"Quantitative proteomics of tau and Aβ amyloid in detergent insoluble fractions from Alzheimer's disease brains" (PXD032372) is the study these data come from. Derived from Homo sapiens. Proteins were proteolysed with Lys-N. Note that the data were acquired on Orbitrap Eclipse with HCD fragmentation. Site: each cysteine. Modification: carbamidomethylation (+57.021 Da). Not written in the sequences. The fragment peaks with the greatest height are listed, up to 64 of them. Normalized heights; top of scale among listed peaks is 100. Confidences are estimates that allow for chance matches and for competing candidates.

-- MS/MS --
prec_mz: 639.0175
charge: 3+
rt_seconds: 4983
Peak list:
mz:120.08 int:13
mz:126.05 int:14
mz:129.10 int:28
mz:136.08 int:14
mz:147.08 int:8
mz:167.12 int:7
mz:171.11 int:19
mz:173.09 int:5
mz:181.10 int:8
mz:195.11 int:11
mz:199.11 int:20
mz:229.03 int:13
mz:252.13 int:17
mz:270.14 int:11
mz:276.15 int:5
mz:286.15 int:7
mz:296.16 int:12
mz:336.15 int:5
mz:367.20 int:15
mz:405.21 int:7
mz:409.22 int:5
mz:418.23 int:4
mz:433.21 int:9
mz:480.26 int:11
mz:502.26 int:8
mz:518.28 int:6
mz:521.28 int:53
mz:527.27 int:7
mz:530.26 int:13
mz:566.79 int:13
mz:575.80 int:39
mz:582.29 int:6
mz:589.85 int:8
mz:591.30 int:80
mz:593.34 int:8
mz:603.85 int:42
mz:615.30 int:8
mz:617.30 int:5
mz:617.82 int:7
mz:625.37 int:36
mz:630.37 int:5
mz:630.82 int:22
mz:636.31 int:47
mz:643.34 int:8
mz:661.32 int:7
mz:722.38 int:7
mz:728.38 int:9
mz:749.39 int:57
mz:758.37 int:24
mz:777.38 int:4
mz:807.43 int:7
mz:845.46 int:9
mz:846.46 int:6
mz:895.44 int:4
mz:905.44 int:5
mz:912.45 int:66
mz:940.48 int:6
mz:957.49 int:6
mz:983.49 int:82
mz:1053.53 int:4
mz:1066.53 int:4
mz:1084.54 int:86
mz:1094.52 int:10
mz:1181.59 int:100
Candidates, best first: {"KVEEEIQTLSQVLAAKE": "90%"}
Mods: none
Error: -0.2 ppm
Explained intensity: 6%
Cleavages seen: 7 of 16
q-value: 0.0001
Taxon: Homo sapiens
Neutral mass: 1914.031 Da
Order not shown by the fragments: K1-E5, Q7-T8, S10-Q11, V12-L13, K16-E17
Fragment assignments:
276.15: y2
418.23: y4
527.27: b9-NH3++
615.30: b5
630.37: y6
643.34: b11++
728.38: b6
845.46: y8
940.48: b8-NH3
957.49: b8
1053.53: b9-NH3